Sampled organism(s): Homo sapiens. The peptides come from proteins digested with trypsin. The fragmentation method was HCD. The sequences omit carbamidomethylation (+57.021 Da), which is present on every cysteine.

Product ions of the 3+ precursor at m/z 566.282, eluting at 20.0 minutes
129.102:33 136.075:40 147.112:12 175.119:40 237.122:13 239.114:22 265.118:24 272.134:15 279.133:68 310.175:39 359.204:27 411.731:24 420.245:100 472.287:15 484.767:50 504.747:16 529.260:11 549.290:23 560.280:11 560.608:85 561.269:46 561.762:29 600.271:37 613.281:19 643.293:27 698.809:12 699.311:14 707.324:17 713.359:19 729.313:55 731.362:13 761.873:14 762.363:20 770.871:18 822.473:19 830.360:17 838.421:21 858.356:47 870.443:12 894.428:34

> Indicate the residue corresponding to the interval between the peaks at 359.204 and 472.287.
A difference of 113.083 is observed; it matches leucine or isoleucine (L/I), residue mass 113.084.

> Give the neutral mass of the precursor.
Subtract 1.00728 from the m/z and multiply the result by 3: 1695.824 Da.

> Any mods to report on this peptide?
None to report.

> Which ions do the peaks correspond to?
175.119,y(1) +R
359.204,y(3) +PS
472.287,y(4) +I
420.245,y(7)(2+) +PNR
484.767,y(8)(2+) +E
549.290,y(9)(2+) +E
713.359,y(12)(2+) +QAE
770.871,y(13)(2+) +D
272.134,b(2) +RD
600.271,b(5) +QAE
729.313,b(6) +E
858.356,b(7) +E
613.281,b(10)(2+) +PNR
761.873,b(13)(2+) +IPS
411.731,y(7)-NH3(2+)
762.363,y(13)-NH3(2+)
830.360,a(7)
560.280,prec-H2O(3+)
560.608,prec-NH3(3+)

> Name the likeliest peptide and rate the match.
RDQAEEEPNRIPSR
Posterior probability: 99%

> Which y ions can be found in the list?
y1, y3, y4, y7, y8, y9, y12 and y13.